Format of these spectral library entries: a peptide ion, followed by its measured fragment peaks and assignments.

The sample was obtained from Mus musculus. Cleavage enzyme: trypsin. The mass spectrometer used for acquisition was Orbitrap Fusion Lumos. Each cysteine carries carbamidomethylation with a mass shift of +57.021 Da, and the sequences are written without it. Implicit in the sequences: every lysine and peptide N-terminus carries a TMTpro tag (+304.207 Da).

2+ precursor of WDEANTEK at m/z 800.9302
110.072;69
173.150;50
181.643;47
230.172;88
237.740;48
294.673;40
305.218;78
451.322;75 <y1>
463.305;45 <a1>
606.326;100 <b2>
778.434;61 <y4-NH3>
806.407;70 <b4>
920.448;50 <b5>
995.511;78
1445.737;83
1596.908;50
P(correct): 98%

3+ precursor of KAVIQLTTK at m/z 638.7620
101.071;8 <Q immonium>
110.072;74
117.102;10
120.081;7
136.077;18
173.151;12
175.120;29
209.104;7
230.172;98
233.182;20
242.151;8
305.217;51 <cleaved tag>
323.227;74
365.198;20
369.262;19 <b1^2>
388.294;22
390.307;11
390.787;9
397.251;8
404.284;7
404.783;36 <b2^2>
418.301;22
440.320;19
451.322;69 <y1>
454.318;41 <b3^2>
457.300;12
496.860;8
510.859;32 <b4^2>
519.869;6
525.834;33
531.383;8
552.374;31 <y2>
561.389;11
574.889;35 <b5^2>
580.851;8
581.371;12
582.399;14
589.861;9
591.381;8
598.385;8
609.380;8
610.359;9
631.422;11 <b6^2>
652.424;10
653.424;53 <y3>
662.419;26
682.454;7
686.436;12
712.437;9
713.397;15
723.491;8
724.508;9
728.433;9
737.511;10 <b1>
746.487;9
751.503;17
752.506;24
757.472;11
766.501;21 <y4>
808.561;9 <b2>
842.558;8
859.539;14
864.577;11
865.587;18
877.541;20 <y5-NH3>
879.590;8
880.061;15
880.596;20
881.060;15
889.510;9
894.550;35 <y5>
896.532;15
907.615;14 <b3>
908.637;7
913.593;11
955.558;17
973.561;10
993.638;15
994.645;15
1005.584;7
1006.571;8
1007.638;8 <y6>
1008.637;9 <y6 isotope>
1048.624;8
1103.601;8
1104.614;13
1105.655;7
1108.736;7
1116.666;25
1117.553;15
1120.695;22
1121.680;75
1122.668;100
1123.604;54
1124.565;12
1148.752;11 <b5>
1603.024;9
1604.009;14
1605.005;18
1605.968;17
P(correct): 99%

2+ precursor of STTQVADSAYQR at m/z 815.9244
101.072;5 <Q immonium>
136.077;11 <Y immonium>
158.093;5 <y1-NH3>
175.120;23 <y1>
208.501;3
230.172;10
256.094;4
268.143;4
286.153;11 <y2-NH3>
292.132;4 <internal YQ>
303.178;4 <y2>
305.217;5 <cleaved tag>
352.703;5
364.252;4 <a1>
392.250;9 <b1>
449.214;7 <y3-NH3>
493.297;3 <b2>
545.765;3
607.287;3 <y5-NH3>
624.313;100 <y5>
722.407;23 <b4>
810.382;6 <y7>
821.471;7 <b5>
892.512;4 <b6>
909.444;9 <y8>
1007.541;11 <b7>
1094.554;5 <b8>
1138.558;5 <y10>
1165.619;8 <b9>
1239.604;3 <y11>
1326.638;4
1401.674;6
1414.649;4
1418.395;4
1432.736;4
1440.719;4
1457.710;9
1458.712;12
1460.736;4
1469.704;25
1474.725;34
1475.730;63
P(correct): 99%

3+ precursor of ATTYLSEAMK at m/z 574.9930
102.055;21 <E immonium>
105.984;15
110.072;35
136.076;98 <Y immonium>
136.664;16
137.033;16
157.134;25
185.130;30
230.171;21
451.323;77 <y1>
560.338;37 <b3-H2O>
563.323;20
578.348;100 <b3>
581.190;19
582.366;37 <y2>
634.369;21
638.403;19
653.399;28 <y3>
702.819;19
723.412;19 <b4-H2O>
741.413;100 <b4>
748.454;24
862.465;17
923.524;31 <b6-H2O>
963.112;18
964.542;22 <y6-H2O>
P(correct): 99%

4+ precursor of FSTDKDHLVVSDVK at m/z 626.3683
110.072;68 <H immonium>
171.150;1
173.150;1
185.165;1 <internal LV-CO>
187.108;1 <internal VS>
213.161;1 <internal LV>
223.157;1 <internal HL-CO>
225.099;5
230.171;7
236.068;2
251.151;2 <internal HL>
288.203;1
302.136;1 <internal VSD>
305.217;5 <cleaved tag>
329.206;1
343.203;1
388.289;4
422.908;2
451.323;17 <y1>
452.287;4 <b1>
465.262;4
470.935;1
471.268;34
474.595;3
480.265;2
480.599;24 <b7^3>
508.963;4
518.295;8 <b8^3>
521.306;1 <b2-H2O>
539.317;4 <b2>
541.987;1
548.339;4 <internal DK>
550.391;13 <y2>
551.304;2
551.407;2
551.651;2
580.358;1
594.354;9 <b5^2>
602.868;3
615.879;3
616.372;2
622.353;2 <b3-H2O>
628.332;1
628.841;3
634.331;1
640.362;2 <b3>
642.337;1
642.844;5
651.365;5
651.866;100 <b6^2>
663.370;3 <internal DKD>
665.419;7 <y3>
684.878;1
685.384;3
685.879;3
698.885;2
699.383;2
699.881;2
706.398;5
711.391;2 <b7-H2O^2>
720.396;17 <b7^2>
734.431;1
748.915;2
749.413;2
752.451;17 <y4>
755.395;7 <b4>
762.939;1
772.421;1
776.942;2 <b8^2>
798.458;1
851.521;13 <y5>
950.596;4 <y6>
1033.582;1
1073.565;1
1146.596;4
1147.608;8
1256.682;1
1284.676;2
P(correct): 99%